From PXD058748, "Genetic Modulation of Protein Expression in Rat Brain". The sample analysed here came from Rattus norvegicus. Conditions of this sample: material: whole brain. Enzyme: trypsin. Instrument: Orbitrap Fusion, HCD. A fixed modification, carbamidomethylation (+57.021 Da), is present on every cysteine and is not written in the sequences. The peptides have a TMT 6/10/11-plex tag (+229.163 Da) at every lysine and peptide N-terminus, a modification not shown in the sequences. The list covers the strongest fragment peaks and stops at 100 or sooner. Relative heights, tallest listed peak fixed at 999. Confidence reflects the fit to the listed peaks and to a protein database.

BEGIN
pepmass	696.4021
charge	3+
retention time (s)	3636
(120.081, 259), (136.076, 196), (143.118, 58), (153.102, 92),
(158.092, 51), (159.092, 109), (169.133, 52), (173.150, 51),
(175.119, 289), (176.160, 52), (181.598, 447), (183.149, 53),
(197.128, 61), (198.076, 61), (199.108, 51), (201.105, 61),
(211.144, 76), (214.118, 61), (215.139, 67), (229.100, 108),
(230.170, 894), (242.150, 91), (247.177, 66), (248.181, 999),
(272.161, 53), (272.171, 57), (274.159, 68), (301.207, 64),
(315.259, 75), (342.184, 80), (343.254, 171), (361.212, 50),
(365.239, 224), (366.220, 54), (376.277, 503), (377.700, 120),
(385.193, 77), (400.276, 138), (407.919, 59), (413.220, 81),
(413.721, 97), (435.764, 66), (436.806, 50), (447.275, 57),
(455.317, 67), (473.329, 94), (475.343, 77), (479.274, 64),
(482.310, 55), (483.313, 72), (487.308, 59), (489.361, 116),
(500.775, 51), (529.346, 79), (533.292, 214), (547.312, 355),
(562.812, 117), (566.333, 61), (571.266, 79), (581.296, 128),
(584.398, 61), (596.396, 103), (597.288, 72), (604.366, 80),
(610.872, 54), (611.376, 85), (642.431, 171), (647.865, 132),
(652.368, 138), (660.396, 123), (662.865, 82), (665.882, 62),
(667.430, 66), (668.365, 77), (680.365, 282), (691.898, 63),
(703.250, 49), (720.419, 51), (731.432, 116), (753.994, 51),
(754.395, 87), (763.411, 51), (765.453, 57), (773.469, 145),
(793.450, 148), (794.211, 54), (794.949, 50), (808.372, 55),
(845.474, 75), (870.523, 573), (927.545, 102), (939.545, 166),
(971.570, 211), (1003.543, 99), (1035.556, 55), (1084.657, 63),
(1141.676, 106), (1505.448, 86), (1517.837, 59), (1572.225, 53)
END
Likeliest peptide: LGM[Oxidation]IAGGTGITPMLQLIR
Posterior probability: 0.99
Modifications: oxidation on M3; Explained intensity: 36%; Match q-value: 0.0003; Measured neutral mass: 2086.184 Da; Order taken from the database: Q15-I17
Interpreted peaks: 158.092 [y1-NH3+] | 175.119 [y1+] | 230.170 [intact tag] | 242.150 [internal IAG] | 272.161 [internal TGI] | 315.259 [a1+] | 342.184 [internal PML] | 343.254 [b1+] | 400.276 [b2+] | 435.764 [y7++] | 483.313 [b3-CH4SO+] | 529.346 [y4+] | 547.312 [b3+] | 596.396 [b4-CH4SO+] | 642.431 [y5+] | 660.396 [b4+] | 667.430 [b5-CH4SO+] | 731.432 [b5+] | 773.469 [y6+] | 845.474 [b7+] | 870.523 [y7+] | 939.545 [b9-CH4SO+] | 971.570 [y8+] | 1003.543 [b9+] | 1084.657 [y9+] | 1141.676 [y10+]